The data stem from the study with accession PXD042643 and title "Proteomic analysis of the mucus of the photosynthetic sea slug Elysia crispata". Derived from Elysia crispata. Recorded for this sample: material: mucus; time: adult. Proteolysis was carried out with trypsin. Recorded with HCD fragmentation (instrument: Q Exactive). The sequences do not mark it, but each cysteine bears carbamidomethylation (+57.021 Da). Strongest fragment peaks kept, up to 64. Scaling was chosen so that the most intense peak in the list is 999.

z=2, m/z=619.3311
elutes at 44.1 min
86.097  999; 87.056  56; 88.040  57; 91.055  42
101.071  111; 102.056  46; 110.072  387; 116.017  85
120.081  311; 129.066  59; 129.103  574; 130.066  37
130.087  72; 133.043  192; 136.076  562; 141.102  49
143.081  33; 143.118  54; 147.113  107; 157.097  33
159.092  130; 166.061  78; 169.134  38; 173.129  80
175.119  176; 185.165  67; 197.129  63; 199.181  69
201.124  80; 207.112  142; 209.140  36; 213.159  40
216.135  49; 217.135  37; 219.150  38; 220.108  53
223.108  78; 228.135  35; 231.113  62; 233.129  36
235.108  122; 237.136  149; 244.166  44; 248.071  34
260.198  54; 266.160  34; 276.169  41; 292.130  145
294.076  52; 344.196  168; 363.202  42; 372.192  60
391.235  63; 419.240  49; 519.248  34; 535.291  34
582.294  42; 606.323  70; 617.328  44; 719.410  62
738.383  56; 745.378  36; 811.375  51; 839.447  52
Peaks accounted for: 86.097 [L/I immonium], 101.071 [Q immonium], 120.081 [F immonium], 129.066 [internal AG], 129.103 [y1-H2O], 130.087 [y1-NH3], 136.076 [Y immonium], 147.113 [y1], 157.097 [internal GV], 207.112 [a2], 228.135 [internal VQ], 235.108 [b2], 276.169 [y2-H2O], 292.130 [b3], 391.235 [y3], 535.291 [y5], 606.323 [y6], 719.410 [y7]
Peptide call: YAGVQIAGSPFK [99%]
Formula: C58H88N14O16; Theoretical neutral mass: 1236.6503 Da; Error: -2.1 ppm; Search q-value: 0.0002; From protein: Filamin (RRG08_040573, A0AAE1DBN9); Organism: Elysia crispata; Neutral mass: 1236.648 Da